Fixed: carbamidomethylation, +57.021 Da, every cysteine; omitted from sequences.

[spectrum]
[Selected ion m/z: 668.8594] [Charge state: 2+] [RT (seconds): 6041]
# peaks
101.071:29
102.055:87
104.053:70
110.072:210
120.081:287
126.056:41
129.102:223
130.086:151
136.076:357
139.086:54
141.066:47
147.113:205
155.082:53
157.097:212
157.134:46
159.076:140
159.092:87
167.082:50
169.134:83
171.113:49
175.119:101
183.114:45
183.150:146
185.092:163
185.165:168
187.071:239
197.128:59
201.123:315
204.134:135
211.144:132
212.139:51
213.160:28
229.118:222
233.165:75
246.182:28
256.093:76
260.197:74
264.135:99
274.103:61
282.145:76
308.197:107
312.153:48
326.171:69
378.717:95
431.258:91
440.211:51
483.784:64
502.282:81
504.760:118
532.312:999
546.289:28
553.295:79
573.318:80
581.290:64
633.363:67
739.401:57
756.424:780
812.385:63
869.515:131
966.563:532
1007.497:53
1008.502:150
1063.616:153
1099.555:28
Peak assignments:
y10 2+: 532.31
y7: 756.42
y9: 966.56
int. LD-CO: 201.12
b2: 187.07
y1-H2O: 129.10
int. LD: 229.12
int. SP-CO: 157.10
y1: 147.11
int. SP: 185.09
y10: 1063.62
y1-NH3: 130.09
int. PL-CO: 183.15
a2: 159.08
y2: 204.13
int. PL: 211.14
y8: 869.52
int. PPL: 308.20
int. SPP-H2O: 264.14
y7 2+: 378.72
y4: 431.26
E immonium: 102.06
a6: 553.30
b3-H2O: 256.09
int. SPP: 282.15
int. PLD: 326.17
int. PPLPLD: 633.36
y9 2+: 483.78
b6: 581.29
b3: 274.10
y7-NH3: 739.40
int. PLDN: 440.21
int. SP-H2O: 167.08
int. LG: 171.11
y5: 546.29
Candidate: GESPPLPLDNLGK
Chance of being right: 99%
Mods: none
Elemental formula: C59H97N15O20
Share of listed intensity explained: 70%
Bonds covered: 9 of 12
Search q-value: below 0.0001
From protein: Polyunsaturated fatty acid lipoxygenase ALOX15B (ALOX15B, O15296)
Position in protein: 31-43

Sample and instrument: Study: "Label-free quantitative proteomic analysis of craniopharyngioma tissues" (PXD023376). The sample was sourced from Homo sapiens. The peptides result from digestion with trypsin. Acquired on Q Exactive Plus with HCD.